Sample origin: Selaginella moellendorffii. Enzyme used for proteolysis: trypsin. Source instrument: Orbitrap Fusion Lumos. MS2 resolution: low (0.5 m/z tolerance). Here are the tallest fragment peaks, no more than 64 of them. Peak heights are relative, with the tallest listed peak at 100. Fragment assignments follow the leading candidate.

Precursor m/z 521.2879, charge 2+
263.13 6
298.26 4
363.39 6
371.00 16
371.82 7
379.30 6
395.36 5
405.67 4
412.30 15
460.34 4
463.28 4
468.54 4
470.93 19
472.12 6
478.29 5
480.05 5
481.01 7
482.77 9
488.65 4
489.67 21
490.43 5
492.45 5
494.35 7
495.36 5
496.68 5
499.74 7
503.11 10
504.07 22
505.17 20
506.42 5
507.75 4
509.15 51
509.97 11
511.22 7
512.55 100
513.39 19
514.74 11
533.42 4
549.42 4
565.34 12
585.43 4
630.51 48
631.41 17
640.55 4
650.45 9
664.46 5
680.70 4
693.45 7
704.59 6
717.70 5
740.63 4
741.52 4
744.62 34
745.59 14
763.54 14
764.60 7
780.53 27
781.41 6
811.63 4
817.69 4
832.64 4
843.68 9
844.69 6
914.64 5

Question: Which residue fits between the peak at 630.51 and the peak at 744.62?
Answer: It works out to 114.11, which fits asparagine (N) (residue mass 114.04).

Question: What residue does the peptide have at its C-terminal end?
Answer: R, that is, arginine.

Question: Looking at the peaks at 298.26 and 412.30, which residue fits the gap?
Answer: The spacing comes out at 114.04. That corresponds to asparagine (N), residue mass 114.04.

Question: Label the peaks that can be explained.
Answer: 298.26 = b3+; 363.39 = y3+; 395.36 = b4-NH3+; 412.30 = b4+; 470.93 = y9++; 509.15 = b5+; 509.97 = b5+ iso1; 512.55 = precursor-H2O++; 533.42 = y5+; 549.42 = b6-NH3+; 630.51 = y6+; 631.41 = y6+ iso1; 744.62 = y7+; 745.59 = y7+ iso1; 763.54 = b8-NH3+; 764.60 = b8-NH3+ iso1; 780.53 = b8+; 781.41 = b8+ iso1; 843.68 = y8+; 844.69 = y8+ iso1

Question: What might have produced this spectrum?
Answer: TPVNPGITSR, probability 0.99

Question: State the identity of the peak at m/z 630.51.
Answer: Peak at m/z 630.51, assigned y6+: the last 6 residues (PGITSR), charge 1+.

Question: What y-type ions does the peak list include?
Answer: y3, y5, y6, y7, y8 and y9.

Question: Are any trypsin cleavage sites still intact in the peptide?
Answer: None present.

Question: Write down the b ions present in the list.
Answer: b3, b4, b5 and b8.